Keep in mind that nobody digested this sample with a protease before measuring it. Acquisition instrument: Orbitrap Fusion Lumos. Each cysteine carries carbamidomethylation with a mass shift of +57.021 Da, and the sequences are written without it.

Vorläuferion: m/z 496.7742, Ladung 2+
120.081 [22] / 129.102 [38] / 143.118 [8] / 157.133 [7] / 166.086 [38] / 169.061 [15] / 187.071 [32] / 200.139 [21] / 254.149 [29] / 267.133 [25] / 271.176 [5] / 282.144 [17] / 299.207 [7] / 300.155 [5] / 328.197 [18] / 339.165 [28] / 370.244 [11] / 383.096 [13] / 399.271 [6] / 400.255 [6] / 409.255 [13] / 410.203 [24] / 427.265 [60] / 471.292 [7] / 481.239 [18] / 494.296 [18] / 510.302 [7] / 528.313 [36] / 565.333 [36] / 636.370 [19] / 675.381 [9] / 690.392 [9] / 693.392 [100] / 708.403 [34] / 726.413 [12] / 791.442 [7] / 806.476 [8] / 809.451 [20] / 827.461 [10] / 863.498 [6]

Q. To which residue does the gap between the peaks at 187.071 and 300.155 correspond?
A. The step is 113.084; leucine or isoleucine (L/I) has residue mass 113.084 and matches it.

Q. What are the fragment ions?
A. 166.086: y1+ +F | 267.133: y2+ +T | 494.296: y4+ +KV | 565.333: y5+ +A | 636.370: y6+ +A | 693.392: y7+ +G | 806.476: y8+ +I | 863.498: y9+ +G | 187.071: b2+ +EG | 300.155: b3+ +I | 726.413: b8+ | 827.461: b9+ +T | 675.381: y7-H2O+ | 169.061: b2-H2O+ | 282.144: b3-H2O+ | 339.165: b4-H2O+ | 410.203: b5-H2O+ | 481.239: b6-H2O+ | 708.403: b8-H2O+ | 809.451: b9-H2O+ | 200.139: internal-AK | 271.176: internal-AAK | 299.207: internal-AKV | 328.197: internal-GAAK | 370.244: internal-AAKV | 400.255: internal-AKVT | 120.081: Imm-F

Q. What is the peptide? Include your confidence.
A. EGIGAAKVTF (confident)

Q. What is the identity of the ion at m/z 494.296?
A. Identity of m/z 494.296: y4+ - the last 4 residues (KVTF), charge 1+.

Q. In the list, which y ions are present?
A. y1, y2, y4, y5, y6, y7, y8 and y9.